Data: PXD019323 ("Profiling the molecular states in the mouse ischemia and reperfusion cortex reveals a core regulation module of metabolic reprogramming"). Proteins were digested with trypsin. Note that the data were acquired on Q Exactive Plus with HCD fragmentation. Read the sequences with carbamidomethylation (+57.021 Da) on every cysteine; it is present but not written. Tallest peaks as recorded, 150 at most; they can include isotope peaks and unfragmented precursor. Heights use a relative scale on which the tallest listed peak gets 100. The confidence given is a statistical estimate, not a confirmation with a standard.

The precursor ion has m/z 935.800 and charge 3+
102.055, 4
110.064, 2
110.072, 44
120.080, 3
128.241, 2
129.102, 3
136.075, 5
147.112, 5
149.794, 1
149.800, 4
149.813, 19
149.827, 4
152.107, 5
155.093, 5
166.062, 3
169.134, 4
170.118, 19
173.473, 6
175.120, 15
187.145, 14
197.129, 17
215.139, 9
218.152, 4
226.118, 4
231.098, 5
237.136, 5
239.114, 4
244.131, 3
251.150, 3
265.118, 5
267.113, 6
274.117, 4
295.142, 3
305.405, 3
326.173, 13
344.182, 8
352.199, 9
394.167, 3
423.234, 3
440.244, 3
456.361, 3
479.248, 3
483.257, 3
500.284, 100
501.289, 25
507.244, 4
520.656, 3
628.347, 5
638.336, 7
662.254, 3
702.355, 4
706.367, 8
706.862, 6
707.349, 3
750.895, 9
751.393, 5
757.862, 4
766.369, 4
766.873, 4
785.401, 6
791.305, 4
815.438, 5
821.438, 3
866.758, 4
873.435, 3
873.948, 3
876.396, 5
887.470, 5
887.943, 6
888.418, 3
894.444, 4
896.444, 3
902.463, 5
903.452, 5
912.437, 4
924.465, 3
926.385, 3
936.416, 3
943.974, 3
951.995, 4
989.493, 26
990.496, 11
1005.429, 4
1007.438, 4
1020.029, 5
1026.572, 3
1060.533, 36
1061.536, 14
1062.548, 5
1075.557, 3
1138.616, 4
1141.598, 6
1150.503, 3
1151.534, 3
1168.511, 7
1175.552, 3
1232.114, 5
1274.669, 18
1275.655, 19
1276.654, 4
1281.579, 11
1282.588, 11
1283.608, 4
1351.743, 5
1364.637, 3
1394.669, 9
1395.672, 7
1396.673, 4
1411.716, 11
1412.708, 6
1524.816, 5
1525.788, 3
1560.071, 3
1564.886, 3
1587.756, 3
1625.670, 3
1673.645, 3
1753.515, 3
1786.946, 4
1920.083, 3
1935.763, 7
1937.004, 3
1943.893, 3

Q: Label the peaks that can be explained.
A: y(1) +R at 175.120; y(4) +PVE at 500.284; y(6) +SD at 702.355; y(7) +L at 815.438; y(8) +S at 902.463; y(9) +S at 989.493; y(10) +A at 1060.533; y(11) +K(hib) at 1274.669; y(12) +H at 1411.716; y(12)²⁺ at 706.367; y(13) +I at 1524.816; y(17)²⁺ at 1020.029; b(2) +LT at 215.139; b(3) +E at 344.182; b(4) +Y at 507.244; b(8) at 1005.429; b(9) +Y at 1168.511; b(10) +L at 1281.579; b(11) +I at 1394.669; b(12)²⁺ +H at 766.369; b(13)²⁺ +K(hib) at 873.435; y(4)-NH3 at 483.257; y(18)-H2O²⁺ at 1075.557; b(2)-H2O at 197.129; b(3)-H2O at 326.173; b(9)-H2O at 1150.503; b(15)-NH3²⁺ at 943.974; a(2) at 187.145; int(TE) at 231.098; int(HT) at 239.114; int(IH) at 251.150; int(TY) at 265.118; int(HK(hib)) at 352.199; int(HK(hib)A) at 423.234; immonium E at 102.055; immonium H at 110.072; immonium Y at 136.075; y(4) iso1 at 501.289; b(12)²⁺ iso1 at 766.873; y(9) iso1 at 990.496; y(10) iso1 at 1061.536; y(10) iso2 at 1062.548; b(10) iso1 at 1282.588; b(11) iso1 at 1395.672; b(11) iso2 at 1396.673; y(12) iso1 at 1412.708

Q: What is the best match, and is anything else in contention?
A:
1. LTEYMEHTYLIHK(hib)ASSLSDPVER (high, 90%)

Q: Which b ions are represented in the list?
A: b2, b3, b4, b8, b9, b10, b11, b12 and b13.

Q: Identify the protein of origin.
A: Oxysterol-binding protein-related protein 1 (Osbpl1a, Q91XL9), residues 580 to 602.

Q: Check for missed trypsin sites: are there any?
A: Zero.